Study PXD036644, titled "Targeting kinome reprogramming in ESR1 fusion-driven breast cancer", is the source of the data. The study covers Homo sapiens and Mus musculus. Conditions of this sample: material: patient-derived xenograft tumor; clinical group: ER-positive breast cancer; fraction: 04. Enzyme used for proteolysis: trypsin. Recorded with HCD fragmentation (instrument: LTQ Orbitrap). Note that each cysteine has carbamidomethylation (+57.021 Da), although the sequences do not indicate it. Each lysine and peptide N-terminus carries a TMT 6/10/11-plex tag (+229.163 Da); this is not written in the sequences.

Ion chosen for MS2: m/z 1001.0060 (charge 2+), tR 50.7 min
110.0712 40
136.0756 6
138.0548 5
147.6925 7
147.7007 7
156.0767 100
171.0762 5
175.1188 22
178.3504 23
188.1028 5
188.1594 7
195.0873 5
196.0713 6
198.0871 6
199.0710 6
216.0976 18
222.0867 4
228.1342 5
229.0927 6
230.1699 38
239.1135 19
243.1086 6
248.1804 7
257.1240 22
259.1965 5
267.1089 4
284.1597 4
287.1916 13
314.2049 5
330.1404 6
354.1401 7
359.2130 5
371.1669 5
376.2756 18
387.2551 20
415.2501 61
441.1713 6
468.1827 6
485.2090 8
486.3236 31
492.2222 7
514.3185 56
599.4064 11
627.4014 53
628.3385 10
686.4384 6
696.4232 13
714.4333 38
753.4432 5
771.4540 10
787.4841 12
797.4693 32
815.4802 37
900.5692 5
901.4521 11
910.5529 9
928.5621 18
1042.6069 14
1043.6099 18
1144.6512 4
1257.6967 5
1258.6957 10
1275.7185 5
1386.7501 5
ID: GQVLSTINTNQMNNTH [99%]
Modified residues: only the fixed ones
Elemental formula: C79[13C]4H138N25[15N]O29S
Precursor error: +1.3 ppm
Explained intensity: 76%
Bond coverage: 13 of 15
Organism: Homo sapiens
Observed mass: 1999.997 Da
Peptide ends: one end was not made by the enzyme
Marked peaks: 110.0712 = imm(H) | 156.0767 = y1 | 188.1028 = int. NT-CO | 198.0871 = int. NT-H2O | 216.0976 = int. NT | 228.1342 = int. QV | 229.0927 = int. NN | 230.1699 = whole tag | 239.1135 = y2-H2O | 243.1086 = int. NQ | 257.1240 = y2 | 259.1965 = a1 | 287.1916 = b1 | 330.1404 = int. NTN | 354.1401 = y3-NH3 | 371.1669 = y3 | 387.2551 = a2 | 415.2501 = b2 | 468.1827 = y4-NH3 | 485.2090 = y4 | 486.3236 = a3 | 514.3185 = b3 | 599.4064 = a4 | 627.4014 = b4 | 686.4384 = a5 | 696.4232 = b5-H2O | 714.4333 = b5 | 787.4841 = a6 | 797.4693 = b6-H2O | 815.4802 = b6 | 900.5692 = a7 | 910.5529 = b7-H2O | 928.5621 = b7 | 1042.6069 = b8 | 1257.6967 = b10